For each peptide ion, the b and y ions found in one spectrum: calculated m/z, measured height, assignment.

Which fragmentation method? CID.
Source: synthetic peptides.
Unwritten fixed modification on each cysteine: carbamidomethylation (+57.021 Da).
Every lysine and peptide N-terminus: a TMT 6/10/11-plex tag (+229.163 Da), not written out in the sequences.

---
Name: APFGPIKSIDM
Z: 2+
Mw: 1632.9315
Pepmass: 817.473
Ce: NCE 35
MZ: [301.207, 398.260, 468.275, 545.328, 585.376, 602.350, 618.847, 628.892, 667.373, 685.434, 699.403, 742.948, 822.459, 935.543, 1032.596, 1089.618, 1236.686, 1333.739]
i: [17, 1, 1, 7, 13, 6, 2, 16, 21, 18, 3, 100, 3, 2, 9, 10, 2, 44]
ion: ["b(1)", "b(2)", "y(6)^2+", "b(3)", "b(7)^2+", "b(4)", "y(9)^2+", "b(8)^2+", "y(10)^2+", "b(9)^2+", "b(5)", "b(10)^2+", "y(5)", "y(6)", "y(7)", "y(8)", "y(9)", "y(10)"]

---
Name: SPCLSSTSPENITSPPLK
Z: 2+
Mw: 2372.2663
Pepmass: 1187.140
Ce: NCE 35
MZ: [376.276, 489.360, 574.286, 586.413, 683.465, 687.370, 770.497, 774.402, 861.434, 871.545, 900.501, 962.481, 984.629, 1029.043, 1049.513, 1098.672, 1227.715, 1275.609, 1324.767, 1389.652, 1411.799, 1502.736, 1512.847, 1599.879, 1603.783, 1686.911, 1690.816, 1799.995, 1998.005]
i: [8, 4, 4, 12, 100, 6, 20, 9, 6, 20, 1, 11, 6, 4, 24, 9, 1, 8, 25, 11, 10, 16, 5, 6, 12, 5, 27, 1, 3]
ion: ["y(1)", "y(2)", "b(3)", "y(3)", "y(4)", "b(4)", "y(5)", "b(5)", "b(6)", "y(6)", "y(15)^2+", "b(7)", "y(7)", "y(17)^2+", "b(8)", "y(8)", "y(9)", "b(10)", "y(10)", "b(11)", "y(11)", "b(12)", "y(12)", "y(13)", "b(13)", "y(14)", "b(14)", "y(15)", "b(17)"]

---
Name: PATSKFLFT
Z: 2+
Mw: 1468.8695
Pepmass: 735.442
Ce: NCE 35
MZ: [398.260, 472.302, 499.308, 545.837, 572.334, 586.340, 602.379, 675.913, 884.544, 943.598, 971.576, 1072.624, 1143.661]
i: [5, 12, 5, 27, 3, 3, 100, 99, 3, 2, 6, 6, 3]
ion: ["b(2)", "b(5)^2+", "b(3)", "b(6)^2+", "y(8)^2+", "b(4)", "b(7)^2+", "b(8)^2+", "y(5)", "b(5)", "y(6)", "y(7)", "y(8)"]

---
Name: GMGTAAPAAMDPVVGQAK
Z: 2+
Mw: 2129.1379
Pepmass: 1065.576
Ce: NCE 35
MZ: [376.276, 418.232, 447.313, 475.254, 575.371, 576.301, 632.393, 647.338, 718.376, 731.461, 815.428, 886.465, 927.582, 957.503, 1042.609, 1088.543, 1173.650, 1203.570, 1244.687, 1300.623, 1315.724, 1399.691, 1412.777, 1483.814, 1498.760, 1554.851, 1555.781, 1655.899, 1712.920, 1754.877]
i: [9, 3, 6, 3, 2, 9, 12, 30, 44, 10, 2, 8, 100, 10, 13, 5, 6, 67, 4, 2, 3, 5, 38, 7, 4, 4, 1, 2, 2, 2]
ion: ["y(1)", "b(2)", "y(2)", "b(3)", "y(3)", "b(4)", "y(4)", "b(5)", "b(6)", "y(5)", "b(7)", "b(8)", "y(7)", "b(9)", "y(8)", "b(10)", "y(9)", "b(11)", "y(10)", "b(12)", "y(11)", "b(13)", "y(12)", "y(13)", "b(14)", "y(14)", "b(15)", "y(15)", "y(16)", "b(17)"]

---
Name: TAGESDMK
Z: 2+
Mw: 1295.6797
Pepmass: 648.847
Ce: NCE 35
MZ: [331.218, 376.276, 402.255, 459.276, 507.316, 588.319, 622.343, 675.351, 709.375, 790.378, 838.418, 895.439, 921.419, 966.476]
i: [11, 12, 11, 5, 100, 21, 7, 5, 20, 91, 6, 18, 7, 23]
ion: ["b(1)", "y(1)", "b(2)", "b(3)", "y(2)", "b(4)", "y(3)", "b(5)", "y(4)", "b(6)", "y(5)", "y(6)", "b(7)", "y(7)"]

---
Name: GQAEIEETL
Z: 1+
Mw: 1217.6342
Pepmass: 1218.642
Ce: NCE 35
MZ: [415.250, 486.287, 615.330, 728.414, 857.457, 986.499, 1087.547]
i: [11, 12, 66, 45, 73, 100, 67]
ion: ["b(2)", "b(3)", "b(4)", "b(5)", "b(6)", "b(7)", "b(8)"]

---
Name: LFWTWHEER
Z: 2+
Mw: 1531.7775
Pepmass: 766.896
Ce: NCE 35
MZ: [304.162, 343.254, 429.199, 433.204, 490.323, 522.238, 550.798, 570.263, 595.773, 615.319, 676.402, 679.840, 756.342, 777.450, 857.390, 963.529, 1043.469, 1100.588, 1190.538, 1229.630, 1358.673]
i: [65, 70, 5, 14, 73, 3, 24, 24, 8, 59, 49, 49, 24, 49, 59, 65, 86, 32, 100, 73, 51]
ion: ["y(2)", "b(1)", "y(6)^2+", "y(3)", "b(2)", "y(7)^2+", "b(6)^2+", "y(4)", "y(8)^2+", "b(7)^2+", "b(3)", "b(8)^2+", "y(5)", "b(4)", "y(6)", "b(5)", "y(7)", "b(6)", "y(8)", "b(7)", "b(8)"]

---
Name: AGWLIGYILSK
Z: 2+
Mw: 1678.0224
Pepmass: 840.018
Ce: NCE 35
MZ: [301.207, 358.229, 376.276, 426.773, 463.308, 544.308, 576.392, 657.392, 661.408, 689.476, 770.476, 827.498, 852.539, 909.561, 990.561, 1022.645, 1103.645, 1135.729, 1216.729, 1303.761, 1321.808, 1378.830]
i: [10, 13, 37, 1, 38, 49, 35, 82, 1, 28, 54, 16, 16, 100, 33, 55, 29, 30, 18, 14, 10, 15]
ion: ["b(1)", "b(2)", "y(1)", "y(5)^2+", "y(2)", "b(3)", "y(3)", "b(4)", "y(9)^2+", "y(4)", "b(5)", "b(6)", "y(5)", "y(6)", "b(7)", "y(7)", "b(8)", "y(8)", "b(9)", "b(10)", "y(9)", "y(10)"]

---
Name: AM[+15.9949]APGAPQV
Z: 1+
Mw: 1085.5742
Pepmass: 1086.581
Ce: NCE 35
MZ: [343.198, 448.243, 519.280, 568.309, 616.333, 639.346, 673.354, 744.391, 786.381, 969.503]
i: [5, 8, 22, 26, 1, 6, 7, 100, 3, 16]
ion: ["y(3)", "b(2)", "b(3)", "y(6)", "b(4)", "y(7)", "b(5)", "b(6)", "y(8)", "b(8)"]

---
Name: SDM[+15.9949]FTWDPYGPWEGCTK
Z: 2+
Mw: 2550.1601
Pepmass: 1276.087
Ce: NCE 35
MZ: [432.229, 477.323, 637.354, 694.376, 726.333, 823.418, 827.381, 1009.497, 1013.460, 1106.550, 1128.487, 1163.572, 1326.635, 1388.603, 1423.688, 1445.625, 1538.715, 1724.794, 1825.842, 1857.799]
i: [5, 1, 1, 10, 1, 3, 2, 1, 3, 9, 55, 15, 2, 4, 100, 2, 8, 3, 2, 2]
ion: ["b(2)", "y(2)", "y(3)", "y(4)", "b(4)", "y(5)", "b(5)", "y(6)", "b(6)", "y(7)", "b(7)", "y(8)", "y(9)", "b(9)", "y(10)", "b(10)", "y(11)", "y(12)", "y(13)", "b(13)"]

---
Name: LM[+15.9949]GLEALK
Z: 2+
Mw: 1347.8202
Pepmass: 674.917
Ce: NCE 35
MZ: [343.254, 376.276, 489.360, 560.397, 660.395, 789.438, 859.545, 860.475]
i: [50, 100, 50, 100, 50, 50, 50, 50]
ion: ["b(1)", "y(1)", "y(2)", "y(3)", "b(4)", "b(5)", "y(6)", "b(6)"]

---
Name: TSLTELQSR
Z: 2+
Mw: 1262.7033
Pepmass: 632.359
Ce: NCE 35
MZ: [262.151, 331.218, 367.196, 390.210, 418.250, 467.254, 503.294, 531.334, 733.384, 761.424, 846.468, 874.508, 933.500, 1002.567, 1089.599]
i: [4, 15, 2, 6, 18, 1, 82, 25, 40, 100, 21, 39, 42, 29, 20]
ion: ["y(2)", "b(1)", "y(6)^2+", "y(3)", "b(2)", "y(8)^2+", "y(4)", "b(3)", "y(6)", "b(5)", "y(7)", "b(6)", "y(8)", "b(7)", "b(8)"]